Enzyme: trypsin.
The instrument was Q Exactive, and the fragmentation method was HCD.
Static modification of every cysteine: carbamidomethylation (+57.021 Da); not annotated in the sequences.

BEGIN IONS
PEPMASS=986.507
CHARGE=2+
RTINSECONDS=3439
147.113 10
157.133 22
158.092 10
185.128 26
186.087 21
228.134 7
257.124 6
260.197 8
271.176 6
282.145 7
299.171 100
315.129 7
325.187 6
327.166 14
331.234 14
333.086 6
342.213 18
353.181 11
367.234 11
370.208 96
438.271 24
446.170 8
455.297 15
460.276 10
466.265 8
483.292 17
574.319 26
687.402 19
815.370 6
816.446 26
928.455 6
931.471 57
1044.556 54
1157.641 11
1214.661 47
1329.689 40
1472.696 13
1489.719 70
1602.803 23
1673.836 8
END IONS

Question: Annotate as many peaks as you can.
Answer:
- y1, 147.11
- a2, 157.13
- NA-CO internal, 158.09
- b2, 185.13
- NA internal, 186.09
- LN internal, 228.13
- y2, 260.20
- a3, 271.18
- b3-NH3, 282.15
- b3, 299.17
- NQ[+0.9840]A internal, 315.13
- y3, 331.23
- CDG internal, 333.09
- a4, 342.21
- b4-NH3, 353.18
- b4, 370.21
- LCDG internal, 446.17
- a5, 455.30
- y4, 460.28
- b5-NH3, 466.27
- b5, 483.29
- y5, 574.32
- y6, 687.40
- b8, 815.37
- y7, 816.45
- b9, 928.46
- y8, 931.47
- y9, 1044.56
- y10, 1157.64
- y11, 1214.66
- y12, 1329.69
- y13-NH3, 1472.70
- y13, 1489.72
- y14, 1602.80
- y15, 1673.84

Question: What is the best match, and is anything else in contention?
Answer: {"ALNALCDGLIDELNQ[+0.9840]ALK": 0.95}